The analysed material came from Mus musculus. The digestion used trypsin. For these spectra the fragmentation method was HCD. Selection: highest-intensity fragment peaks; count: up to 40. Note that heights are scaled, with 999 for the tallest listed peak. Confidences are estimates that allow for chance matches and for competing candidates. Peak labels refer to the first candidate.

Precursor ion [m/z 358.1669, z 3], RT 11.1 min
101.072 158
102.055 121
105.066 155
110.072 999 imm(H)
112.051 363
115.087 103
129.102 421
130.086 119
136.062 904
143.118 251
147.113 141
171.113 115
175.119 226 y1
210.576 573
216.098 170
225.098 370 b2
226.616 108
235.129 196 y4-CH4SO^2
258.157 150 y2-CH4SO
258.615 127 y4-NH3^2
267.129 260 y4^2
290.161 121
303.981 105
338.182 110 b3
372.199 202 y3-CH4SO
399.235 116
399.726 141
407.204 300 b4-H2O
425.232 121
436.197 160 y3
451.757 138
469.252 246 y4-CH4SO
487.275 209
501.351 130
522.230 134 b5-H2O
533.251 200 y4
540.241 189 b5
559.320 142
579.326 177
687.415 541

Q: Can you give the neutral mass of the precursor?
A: Multiplying (m/z − 1.00728) by 3 gives a neutral mass of 1071.479 Da.

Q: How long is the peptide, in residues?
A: It contains 9 residues.

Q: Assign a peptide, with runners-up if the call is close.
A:
1. HSLSDPNM[Oxidation]R - 99%

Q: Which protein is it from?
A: Nuclear receptor-binding protein 2 (Nrbp2, Q91V36), residues 270 to 278.

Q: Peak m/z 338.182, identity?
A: It is b3 at m/z 338.182: the first 3 residues (HSL), charge 1+.